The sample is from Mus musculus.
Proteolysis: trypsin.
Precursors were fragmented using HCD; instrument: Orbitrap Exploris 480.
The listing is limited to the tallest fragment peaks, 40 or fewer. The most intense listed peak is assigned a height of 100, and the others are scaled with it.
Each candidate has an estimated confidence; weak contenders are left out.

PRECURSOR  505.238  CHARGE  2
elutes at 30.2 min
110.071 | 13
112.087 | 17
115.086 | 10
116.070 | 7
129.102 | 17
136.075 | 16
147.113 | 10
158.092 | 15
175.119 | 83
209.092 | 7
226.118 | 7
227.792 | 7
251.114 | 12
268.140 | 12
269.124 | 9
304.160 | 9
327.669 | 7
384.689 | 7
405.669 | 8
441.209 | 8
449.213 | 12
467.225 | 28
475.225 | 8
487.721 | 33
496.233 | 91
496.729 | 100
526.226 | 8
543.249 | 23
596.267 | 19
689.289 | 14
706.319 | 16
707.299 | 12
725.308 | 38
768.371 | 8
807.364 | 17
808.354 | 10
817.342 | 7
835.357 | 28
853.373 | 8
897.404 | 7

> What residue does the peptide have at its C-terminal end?
Arginine (R)

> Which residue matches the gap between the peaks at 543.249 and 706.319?
Delta = 163.070; match: tyrosine (Y) (residue mass 163.063).

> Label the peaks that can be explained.
* 175.119 = y1
* 304.160 = y2
* 467.225 = y3
* 596.267 = y4
* 725.308 = y5
* 441.209 = y6 2+
* 543.249 = b4
* 706.319 = b5
* 835.357 = b6
* 158.092 = y1-NH3
* 449.213 = y3-H2O
* 707.299 = y5-H2O
* 268.140 = b2-NH3
* 526.226 = b4-NH3
* 689.289 = b5-NH3
* 817.342 = b6-H2O
* 807.364 = a6
* 496.233 = prec-H2O 2+
* 496.729 = prec-NH3 2+
* 112.087 = immonium R-NH3
* 136.075 = immonium Y

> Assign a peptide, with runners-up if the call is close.
QREEYER
Match confidence: 99%
Also possible: nothing close